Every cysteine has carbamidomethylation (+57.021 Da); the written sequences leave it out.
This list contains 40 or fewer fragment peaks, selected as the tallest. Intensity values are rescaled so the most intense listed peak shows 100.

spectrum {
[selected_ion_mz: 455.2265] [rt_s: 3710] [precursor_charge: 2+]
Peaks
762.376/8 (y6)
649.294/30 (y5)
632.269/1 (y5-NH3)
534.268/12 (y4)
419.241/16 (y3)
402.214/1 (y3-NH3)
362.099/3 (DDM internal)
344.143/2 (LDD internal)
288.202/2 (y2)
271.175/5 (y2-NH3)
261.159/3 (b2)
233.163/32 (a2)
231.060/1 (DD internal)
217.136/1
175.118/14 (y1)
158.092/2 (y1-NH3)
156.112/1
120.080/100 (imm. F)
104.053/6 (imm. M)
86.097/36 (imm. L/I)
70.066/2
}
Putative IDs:
1. FLDDMLR	0.99
Intensity explained: 98% | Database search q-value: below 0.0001

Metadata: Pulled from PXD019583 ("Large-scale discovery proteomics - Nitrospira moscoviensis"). Organism(s): Nitrospira moscoviensis. Sample details: run type: fraction series; strain: M-1; genome: NZ_CP011801.1; material: cells; medium: NOB mineral salts medium with nitrite; setting: membrane bioreactor, steady state; extract: soluble protein fraction, high pH reversed-phase fractionated; fraction: high pH fraction 6. The sample was digested using trypsin. The instrument in this experiment was Q Exactive.